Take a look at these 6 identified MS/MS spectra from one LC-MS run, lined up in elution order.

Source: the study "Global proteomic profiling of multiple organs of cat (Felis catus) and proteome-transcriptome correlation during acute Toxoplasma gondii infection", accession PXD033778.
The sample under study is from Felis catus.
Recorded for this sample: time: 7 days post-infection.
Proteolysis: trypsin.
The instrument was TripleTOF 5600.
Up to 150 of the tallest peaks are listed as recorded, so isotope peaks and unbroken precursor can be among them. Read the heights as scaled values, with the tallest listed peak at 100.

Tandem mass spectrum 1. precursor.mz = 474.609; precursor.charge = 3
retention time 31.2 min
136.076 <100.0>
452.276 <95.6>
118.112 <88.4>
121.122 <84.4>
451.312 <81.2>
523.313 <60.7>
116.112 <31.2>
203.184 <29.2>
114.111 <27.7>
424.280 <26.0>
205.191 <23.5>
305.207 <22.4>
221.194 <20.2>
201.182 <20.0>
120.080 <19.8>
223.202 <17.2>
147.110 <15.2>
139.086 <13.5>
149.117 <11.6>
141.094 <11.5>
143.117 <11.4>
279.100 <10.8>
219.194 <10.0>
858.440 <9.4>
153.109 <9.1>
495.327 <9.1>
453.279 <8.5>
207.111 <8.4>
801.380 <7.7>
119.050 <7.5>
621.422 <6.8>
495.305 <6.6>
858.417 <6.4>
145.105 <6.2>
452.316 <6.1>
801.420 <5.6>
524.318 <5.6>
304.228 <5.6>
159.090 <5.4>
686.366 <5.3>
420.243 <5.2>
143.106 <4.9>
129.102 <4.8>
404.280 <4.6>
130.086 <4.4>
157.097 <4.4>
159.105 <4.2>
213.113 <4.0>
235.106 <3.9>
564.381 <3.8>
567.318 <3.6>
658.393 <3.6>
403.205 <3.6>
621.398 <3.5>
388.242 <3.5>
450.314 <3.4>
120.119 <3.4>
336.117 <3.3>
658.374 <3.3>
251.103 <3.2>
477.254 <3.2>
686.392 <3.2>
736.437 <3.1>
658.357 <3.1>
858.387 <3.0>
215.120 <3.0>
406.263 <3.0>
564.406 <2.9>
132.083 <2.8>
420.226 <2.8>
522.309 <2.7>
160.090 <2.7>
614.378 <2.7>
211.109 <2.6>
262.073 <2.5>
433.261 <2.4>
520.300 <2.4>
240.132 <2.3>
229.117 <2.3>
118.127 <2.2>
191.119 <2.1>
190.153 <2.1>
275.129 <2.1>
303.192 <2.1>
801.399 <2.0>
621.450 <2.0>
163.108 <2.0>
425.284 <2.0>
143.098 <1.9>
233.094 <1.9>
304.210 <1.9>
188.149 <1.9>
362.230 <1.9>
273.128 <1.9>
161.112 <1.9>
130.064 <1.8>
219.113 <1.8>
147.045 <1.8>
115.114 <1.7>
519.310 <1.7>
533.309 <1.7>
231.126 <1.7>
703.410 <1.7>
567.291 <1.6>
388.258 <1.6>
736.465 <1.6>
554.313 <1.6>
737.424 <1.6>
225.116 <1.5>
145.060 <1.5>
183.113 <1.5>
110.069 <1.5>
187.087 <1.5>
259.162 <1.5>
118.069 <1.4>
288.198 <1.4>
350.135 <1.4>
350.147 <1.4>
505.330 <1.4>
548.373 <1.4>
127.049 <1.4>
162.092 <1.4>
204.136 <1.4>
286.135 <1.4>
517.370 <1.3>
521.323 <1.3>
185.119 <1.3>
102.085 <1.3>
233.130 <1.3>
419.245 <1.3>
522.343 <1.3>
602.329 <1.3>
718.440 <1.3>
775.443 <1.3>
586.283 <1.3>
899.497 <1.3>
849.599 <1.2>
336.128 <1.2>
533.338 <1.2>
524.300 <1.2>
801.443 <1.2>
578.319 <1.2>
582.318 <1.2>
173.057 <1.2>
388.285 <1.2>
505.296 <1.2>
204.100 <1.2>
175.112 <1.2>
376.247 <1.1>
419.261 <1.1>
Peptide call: [+304.2054]-FAYDGLK[+304.2054] (98%)
Fragment annotation: y1 = 451.312; y2 = 564.406; y3 = 621.422; y4 = 736.437; y5 = 899.497; b1 = 452.276; b2 = 523.313; b3 = 686.392; b4 = 801.399; b5 = 858.440; y4-H2O = 718.440; y6-NH3(2+) = 477.254; b2-H2O = 505.296; a1 = 424.280; a2 = 495.327; a3 = 658.393; int AY-CO = 207.111; int AY = 235.106; int DGL = 286.135; int YDG = 336.117; immonium Y = 136.076; intact tag = 305.207; tag reporter = 114.111; tag reporter = 115.114; tag reporter = 116.112; tag reporter = 118.112; tag reporter = 120.119; tag reporter = 121.122; a1+i = 425.284; y1+i = 452.316; b1+i = 453.279; b2+i = 524.318

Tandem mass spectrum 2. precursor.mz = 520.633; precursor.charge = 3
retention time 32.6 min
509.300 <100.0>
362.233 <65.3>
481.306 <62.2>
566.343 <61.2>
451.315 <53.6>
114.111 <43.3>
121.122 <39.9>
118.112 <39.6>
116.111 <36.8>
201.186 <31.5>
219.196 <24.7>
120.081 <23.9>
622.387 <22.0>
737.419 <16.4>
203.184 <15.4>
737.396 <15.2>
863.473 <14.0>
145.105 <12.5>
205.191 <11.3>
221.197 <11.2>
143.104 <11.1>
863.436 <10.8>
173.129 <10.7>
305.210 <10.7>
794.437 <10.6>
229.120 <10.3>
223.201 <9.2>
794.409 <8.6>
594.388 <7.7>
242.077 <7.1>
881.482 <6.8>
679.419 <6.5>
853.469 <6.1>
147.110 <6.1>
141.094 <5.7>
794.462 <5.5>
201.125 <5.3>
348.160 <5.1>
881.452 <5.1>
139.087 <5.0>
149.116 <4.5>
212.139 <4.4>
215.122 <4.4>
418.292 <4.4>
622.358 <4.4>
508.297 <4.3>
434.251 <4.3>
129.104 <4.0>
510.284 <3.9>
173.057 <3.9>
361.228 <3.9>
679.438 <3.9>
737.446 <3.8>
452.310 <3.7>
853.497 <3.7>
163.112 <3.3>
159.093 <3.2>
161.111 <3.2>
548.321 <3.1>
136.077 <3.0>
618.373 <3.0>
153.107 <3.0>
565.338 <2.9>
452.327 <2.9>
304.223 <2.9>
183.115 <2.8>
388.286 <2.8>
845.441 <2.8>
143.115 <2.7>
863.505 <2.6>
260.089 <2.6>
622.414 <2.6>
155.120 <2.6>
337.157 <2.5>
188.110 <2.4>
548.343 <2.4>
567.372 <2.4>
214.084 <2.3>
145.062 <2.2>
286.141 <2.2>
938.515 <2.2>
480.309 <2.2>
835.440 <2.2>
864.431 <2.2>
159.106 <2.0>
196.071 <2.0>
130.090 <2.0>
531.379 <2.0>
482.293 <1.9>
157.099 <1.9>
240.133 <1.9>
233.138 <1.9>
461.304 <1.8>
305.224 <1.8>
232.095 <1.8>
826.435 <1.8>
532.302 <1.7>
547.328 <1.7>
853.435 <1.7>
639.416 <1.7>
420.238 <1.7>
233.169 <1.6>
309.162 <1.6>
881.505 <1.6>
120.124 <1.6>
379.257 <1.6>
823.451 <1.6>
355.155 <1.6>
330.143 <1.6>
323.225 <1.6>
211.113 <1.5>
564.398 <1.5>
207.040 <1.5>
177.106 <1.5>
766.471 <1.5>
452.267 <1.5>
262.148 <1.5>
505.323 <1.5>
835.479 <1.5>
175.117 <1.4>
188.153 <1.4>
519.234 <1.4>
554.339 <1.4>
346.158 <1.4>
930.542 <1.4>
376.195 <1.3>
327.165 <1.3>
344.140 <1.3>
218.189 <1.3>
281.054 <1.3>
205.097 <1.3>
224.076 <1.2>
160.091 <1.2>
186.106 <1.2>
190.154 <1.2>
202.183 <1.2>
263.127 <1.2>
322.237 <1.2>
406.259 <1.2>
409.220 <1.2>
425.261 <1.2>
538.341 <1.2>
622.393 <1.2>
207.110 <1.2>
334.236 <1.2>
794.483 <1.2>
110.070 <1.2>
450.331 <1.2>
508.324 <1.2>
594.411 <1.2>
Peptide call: [+304.2054]-GFLDGSLDK[+304.2054] (99%)
Fragment annotation: y1 = 451.315; y2 = 566.343; y3 = 679.438; y4 = 766.471; y6 = 938.515; b1 = 362.233; b2 = 509.300; b3 = 622.387; b4 = 737.419; b5 = 794.437; b6 = 881.482; y2-H2O = 548.343; b6-H2O = 863.473; a1 = 334.236; a2 = 481.306; a3 = 594.388; a6 = 853.469; int GS = 145.062; int DG = 173.057; int SL-CO = 173.129; int SL-H2O = 183.115; int SL = 201.125; int LD = 229.120; int DGS-H2O = 242.077; int DGS = 260.089; int LDG = 286.141; tag reporter = 114.111; tag reporter = 116.111; tag reporter = 118.112; tag reporter = 121.122

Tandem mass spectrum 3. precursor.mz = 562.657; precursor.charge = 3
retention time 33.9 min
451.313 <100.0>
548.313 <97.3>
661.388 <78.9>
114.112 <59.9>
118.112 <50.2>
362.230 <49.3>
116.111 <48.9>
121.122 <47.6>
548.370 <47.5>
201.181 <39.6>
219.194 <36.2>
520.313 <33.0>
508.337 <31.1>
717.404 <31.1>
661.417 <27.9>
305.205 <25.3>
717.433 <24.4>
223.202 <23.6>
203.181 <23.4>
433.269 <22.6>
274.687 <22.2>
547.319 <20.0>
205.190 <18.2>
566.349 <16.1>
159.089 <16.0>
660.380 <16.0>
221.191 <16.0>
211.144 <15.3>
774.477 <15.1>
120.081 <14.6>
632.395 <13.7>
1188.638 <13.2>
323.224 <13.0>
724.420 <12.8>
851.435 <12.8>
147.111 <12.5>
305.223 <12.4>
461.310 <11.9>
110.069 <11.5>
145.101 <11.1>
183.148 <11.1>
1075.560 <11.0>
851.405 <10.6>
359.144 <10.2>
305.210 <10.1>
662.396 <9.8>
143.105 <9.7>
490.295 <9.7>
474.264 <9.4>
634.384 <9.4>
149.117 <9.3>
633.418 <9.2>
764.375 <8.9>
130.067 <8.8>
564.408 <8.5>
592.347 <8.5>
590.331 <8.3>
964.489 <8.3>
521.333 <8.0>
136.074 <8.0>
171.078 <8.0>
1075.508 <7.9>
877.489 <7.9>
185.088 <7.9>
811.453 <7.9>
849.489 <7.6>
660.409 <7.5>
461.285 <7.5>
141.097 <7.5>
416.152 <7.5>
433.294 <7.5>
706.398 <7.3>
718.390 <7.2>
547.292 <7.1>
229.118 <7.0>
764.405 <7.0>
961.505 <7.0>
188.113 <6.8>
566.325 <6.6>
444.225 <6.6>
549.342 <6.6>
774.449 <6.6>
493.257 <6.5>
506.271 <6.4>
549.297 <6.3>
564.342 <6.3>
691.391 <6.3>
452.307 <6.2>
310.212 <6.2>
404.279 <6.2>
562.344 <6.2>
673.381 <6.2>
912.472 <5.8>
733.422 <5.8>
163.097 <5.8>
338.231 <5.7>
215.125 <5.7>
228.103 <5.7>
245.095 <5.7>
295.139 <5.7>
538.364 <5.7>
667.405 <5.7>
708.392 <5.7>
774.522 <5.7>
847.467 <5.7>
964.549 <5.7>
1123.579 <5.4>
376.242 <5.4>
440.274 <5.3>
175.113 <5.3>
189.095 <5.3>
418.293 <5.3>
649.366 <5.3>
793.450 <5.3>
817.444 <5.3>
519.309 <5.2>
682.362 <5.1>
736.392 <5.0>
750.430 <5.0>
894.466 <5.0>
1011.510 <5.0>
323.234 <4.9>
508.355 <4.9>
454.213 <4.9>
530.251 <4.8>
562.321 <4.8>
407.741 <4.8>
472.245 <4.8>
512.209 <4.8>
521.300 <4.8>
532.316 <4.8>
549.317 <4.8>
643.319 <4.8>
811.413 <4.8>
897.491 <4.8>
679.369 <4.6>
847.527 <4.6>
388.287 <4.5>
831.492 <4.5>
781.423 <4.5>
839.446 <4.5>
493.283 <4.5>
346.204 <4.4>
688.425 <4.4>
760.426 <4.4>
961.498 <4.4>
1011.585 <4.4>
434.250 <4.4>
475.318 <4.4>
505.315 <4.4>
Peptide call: [+304.2054]-GWLLTSGTDK[+304.2054] (99%)
Fragment annotation: y1 = 451.313; y2 = 566.349; y3 = 667.405; y4 = 724.420; y5 = 811.453; b1 = 362.230; b2 = 548.313; b3 = 661.388; b4 = 774.477; y4-H2O = 706.398; y5-H2O = 793.450; y6-H2O = 894.466; a2 = 520.313; immonium W = 159.089; intact tag = 305.210; tag reporter = 114.112; tag reporter = 116.111; tag reporter = 118.112; tag reporter = 121.122; b2+i = 549.317; b3+i = 662.396

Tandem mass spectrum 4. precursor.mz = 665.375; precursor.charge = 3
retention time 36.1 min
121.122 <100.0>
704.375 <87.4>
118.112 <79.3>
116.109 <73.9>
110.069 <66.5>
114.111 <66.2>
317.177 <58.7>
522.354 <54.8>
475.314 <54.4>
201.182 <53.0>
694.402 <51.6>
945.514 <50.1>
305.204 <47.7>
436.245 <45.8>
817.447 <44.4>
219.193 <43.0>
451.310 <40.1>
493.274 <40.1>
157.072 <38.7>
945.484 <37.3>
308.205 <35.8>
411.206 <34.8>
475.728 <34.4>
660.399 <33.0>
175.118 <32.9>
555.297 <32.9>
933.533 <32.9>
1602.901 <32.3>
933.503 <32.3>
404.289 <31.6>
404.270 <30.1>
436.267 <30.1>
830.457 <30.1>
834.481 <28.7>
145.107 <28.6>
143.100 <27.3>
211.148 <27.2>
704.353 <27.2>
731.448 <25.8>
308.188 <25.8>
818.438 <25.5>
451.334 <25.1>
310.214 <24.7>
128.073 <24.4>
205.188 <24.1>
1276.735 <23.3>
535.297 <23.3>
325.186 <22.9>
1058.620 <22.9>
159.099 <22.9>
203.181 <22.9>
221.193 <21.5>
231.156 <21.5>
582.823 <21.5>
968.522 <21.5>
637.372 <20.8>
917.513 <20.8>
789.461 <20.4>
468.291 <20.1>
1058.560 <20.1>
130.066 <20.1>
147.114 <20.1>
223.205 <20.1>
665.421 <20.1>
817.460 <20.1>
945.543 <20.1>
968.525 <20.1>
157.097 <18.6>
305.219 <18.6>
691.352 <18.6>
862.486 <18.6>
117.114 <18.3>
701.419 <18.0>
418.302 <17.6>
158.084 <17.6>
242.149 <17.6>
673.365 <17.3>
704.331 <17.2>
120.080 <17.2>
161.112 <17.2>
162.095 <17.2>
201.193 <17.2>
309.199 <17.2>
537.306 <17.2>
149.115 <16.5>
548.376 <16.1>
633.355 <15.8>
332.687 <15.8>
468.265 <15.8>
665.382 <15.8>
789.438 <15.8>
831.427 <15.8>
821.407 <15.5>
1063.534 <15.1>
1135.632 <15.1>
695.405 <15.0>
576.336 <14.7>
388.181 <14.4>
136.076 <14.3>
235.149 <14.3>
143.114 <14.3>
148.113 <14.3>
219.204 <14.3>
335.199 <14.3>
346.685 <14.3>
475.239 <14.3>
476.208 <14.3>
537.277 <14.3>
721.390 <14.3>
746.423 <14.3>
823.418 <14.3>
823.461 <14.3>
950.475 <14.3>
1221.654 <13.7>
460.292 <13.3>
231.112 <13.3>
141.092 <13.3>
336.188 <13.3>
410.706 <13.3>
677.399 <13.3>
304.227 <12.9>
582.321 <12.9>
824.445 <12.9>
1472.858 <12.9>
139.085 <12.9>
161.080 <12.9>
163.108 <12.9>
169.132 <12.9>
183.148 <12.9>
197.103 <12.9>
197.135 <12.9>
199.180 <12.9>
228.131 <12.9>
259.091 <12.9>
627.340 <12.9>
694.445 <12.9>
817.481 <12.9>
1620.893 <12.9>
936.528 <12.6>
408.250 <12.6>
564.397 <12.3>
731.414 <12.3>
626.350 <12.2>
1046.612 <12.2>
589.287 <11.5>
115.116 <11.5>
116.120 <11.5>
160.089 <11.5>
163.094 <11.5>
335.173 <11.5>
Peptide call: [+304.2054]-MGPNLQLIEGDAK[+304.2054] (99%)
Fragment annotation: y1 = 451.310; y2 = 522.354; y3 = 637.372; y4 = 694.402; y5 = 823.461; y6 = 936.528; b1 = 436.245; b2 = 493.274; b4 = 704.375; b5 = 817.460; b6 = 945.514; a1 = 408.250; a5 = 789.461; a6 = 917.513; tag reporter = 114.111; tag reporter = 115.116; tag reporter = 116.109; tag reporter = 116.120; tag reporter = 117.114; tag reporter = 118.112; tag reporter = 121.122; y4+i = 695.405

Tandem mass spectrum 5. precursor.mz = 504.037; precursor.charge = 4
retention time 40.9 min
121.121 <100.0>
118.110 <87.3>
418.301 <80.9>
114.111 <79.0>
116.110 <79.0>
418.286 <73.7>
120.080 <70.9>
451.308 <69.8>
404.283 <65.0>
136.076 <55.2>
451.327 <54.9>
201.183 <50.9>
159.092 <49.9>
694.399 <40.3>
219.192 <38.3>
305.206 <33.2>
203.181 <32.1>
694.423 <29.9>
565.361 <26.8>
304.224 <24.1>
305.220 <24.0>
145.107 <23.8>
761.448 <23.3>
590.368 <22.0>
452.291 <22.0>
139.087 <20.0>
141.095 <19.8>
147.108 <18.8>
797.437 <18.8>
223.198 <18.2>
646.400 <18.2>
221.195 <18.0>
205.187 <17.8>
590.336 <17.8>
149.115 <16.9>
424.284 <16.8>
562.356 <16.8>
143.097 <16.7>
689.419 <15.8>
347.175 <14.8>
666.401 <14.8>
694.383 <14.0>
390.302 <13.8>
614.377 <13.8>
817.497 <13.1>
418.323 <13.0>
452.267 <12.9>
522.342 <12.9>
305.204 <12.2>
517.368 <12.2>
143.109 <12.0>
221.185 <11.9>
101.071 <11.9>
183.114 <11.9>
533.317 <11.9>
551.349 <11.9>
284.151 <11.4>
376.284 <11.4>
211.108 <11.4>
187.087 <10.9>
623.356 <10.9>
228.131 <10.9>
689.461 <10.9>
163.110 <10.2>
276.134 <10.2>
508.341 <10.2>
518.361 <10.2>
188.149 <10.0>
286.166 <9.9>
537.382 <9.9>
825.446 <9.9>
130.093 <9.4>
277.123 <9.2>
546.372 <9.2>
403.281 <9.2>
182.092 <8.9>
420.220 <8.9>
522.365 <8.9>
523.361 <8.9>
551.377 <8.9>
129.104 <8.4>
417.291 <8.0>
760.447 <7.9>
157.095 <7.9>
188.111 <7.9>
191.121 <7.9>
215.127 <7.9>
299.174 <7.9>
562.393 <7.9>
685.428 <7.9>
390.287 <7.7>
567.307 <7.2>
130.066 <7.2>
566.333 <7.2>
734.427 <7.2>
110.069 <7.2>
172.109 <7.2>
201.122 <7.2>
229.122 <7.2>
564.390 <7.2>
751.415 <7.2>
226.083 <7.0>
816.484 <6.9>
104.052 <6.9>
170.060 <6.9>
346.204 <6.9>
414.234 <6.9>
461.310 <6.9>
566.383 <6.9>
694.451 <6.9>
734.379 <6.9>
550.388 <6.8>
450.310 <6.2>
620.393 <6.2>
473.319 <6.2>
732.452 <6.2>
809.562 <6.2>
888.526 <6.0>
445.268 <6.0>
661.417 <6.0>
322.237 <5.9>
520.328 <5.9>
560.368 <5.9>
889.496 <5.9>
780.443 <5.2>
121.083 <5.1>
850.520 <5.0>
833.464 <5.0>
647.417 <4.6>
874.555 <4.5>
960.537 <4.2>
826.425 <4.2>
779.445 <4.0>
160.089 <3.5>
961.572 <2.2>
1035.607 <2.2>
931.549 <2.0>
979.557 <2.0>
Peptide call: [+304.2054]-VWVQAFQVQGDK[+304.2054] (90%)
Fragment annotation: y1 = 451.308; y2 = 566.333; y3 = 623.356; y4 = 751.415; b1 = 404.283; b2 = 590.368; b3 = 689.419; b4 = 817.497; b5 = 888.526; b6 = 1035.607; y5-NH3 = 833.464; y6-H2O = 960.537; a1 = 376.284; a2 = 562.356; immonium Q = 101.071; immonium W = 159.092; tag reporter = 114.111; tag reporter = 116.110; tag reporter = 118.110; tag reporter = 121.121

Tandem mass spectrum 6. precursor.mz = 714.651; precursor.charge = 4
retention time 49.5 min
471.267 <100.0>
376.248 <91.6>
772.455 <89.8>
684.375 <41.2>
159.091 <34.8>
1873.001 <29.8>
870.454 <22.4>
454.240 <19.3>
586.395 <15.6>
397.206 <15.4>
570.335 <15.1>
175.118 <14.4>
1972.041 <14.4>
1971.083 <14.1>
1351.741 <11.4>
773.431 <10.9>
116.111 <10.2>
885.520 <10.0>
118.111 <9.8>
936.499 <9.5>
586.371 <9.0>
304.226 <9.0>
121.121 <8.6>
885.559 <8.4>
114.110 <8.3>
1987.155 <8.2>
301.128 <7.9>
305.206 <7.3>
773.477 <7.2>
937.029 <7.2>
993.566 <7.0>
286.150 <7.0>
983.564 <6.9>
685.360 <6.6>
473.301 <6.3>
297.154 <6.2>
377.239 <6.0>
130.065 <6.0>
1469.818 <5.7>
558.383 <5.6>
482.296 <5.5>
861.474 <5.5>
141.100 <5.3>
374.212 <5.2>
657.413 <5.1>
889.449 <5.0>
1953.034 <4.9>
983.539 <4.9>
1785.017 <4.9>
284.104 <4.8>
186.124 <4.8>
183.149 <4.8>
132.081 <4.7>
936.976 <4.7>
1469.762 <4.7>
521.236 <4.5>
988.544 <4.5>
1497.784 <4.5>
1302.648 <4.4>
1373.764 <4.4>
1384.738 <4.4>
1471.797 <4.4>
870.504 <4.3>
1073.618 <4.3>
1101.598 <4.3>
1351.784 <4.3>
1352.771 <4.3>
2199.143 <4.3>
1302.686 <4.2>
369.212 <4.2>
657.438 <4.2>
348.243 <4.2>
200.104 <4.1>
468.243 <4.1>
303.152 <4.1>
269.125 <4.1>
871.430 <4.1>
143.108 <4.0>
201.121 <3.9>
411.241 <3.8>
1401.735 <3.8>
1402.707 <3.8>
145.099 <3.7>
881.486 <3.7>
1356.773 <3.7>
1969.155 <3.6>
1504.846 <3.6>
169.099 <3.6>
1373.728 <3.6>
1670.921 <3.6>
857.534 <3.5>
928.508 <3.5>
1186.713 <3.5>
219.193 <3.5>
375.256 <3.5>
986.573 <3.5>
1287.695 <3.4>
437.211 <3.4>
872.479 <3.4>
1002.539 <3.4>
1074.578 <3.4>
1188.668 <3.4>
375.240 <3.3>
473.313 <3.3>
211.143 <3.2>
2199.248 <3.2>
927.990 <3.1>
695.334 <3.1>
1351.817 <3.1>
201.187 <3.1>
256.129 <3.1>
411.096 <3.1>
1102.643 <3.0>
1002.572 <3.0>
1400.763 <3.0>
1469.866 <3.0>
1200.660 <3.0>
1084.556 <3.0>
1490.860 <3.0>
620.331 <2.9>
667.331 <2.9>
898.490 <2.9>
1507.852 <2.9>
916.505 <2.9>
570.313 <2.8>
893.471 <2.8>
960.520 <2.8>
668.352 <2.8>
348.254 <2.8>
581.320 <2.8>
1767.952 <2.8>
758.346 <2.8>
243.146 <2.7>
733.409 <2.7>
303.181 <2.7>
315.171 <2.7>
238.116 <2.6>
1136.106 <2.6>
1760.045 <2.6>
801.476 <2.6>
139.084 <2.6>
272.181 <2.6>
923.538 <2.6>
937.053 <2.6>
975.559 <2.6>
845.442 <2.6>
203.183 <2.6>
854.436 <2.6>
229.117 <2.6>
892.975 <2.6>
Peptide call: [+304.2054]-APIADIVSNYRPGTLLWNVPAQR (99%)
Fragment annotation: y1 = 175.118; y2 = 303.181; y3 = 374.212; y4 = 471.267; y5 = 570.335; y6 = 684.375; y7 = 870.454; y8 = 983.539; y12 = 1351.741; y13 = 1507.852; y14 = 1670.921; y15(2+) = 892.975; y16(2+) = 936.499; y19 = 2199.143; b1 = 376.248; b2 = 473.301; b4 = 657.413; b5 = 772.455; b6 = 885.520; b11 = 1504.846; b15(2+) = 937.029; b16(2+) = 993.566; y2-NH3 = 286.150; y4-NH3 = 454.240; y16-NH3(2+) = 927.990; y17-H2O = 1953.034; b15-NH3(2+) = 928.508; a1 = 348.254; a3 = 558.383; a6 = 857.534; int PI-CO = 183.149; int AQ = 200.104; int DI-CO = 201.121; int PI = 211.143; int DI = 229.117; int PGT-H2O = 238.116; int PGT = 256.129; int PAQ = 297.154; int WN = 301.128; int PGTL = 369.212; int PIAD = 397.206; int PGTLL = 482.296; immonium W = 159.091; tag reporter = 114.110; tag reporter = 116.111; tag reporter = 118.111; tag reporter = 121.121; y15(2+)+i = 893.471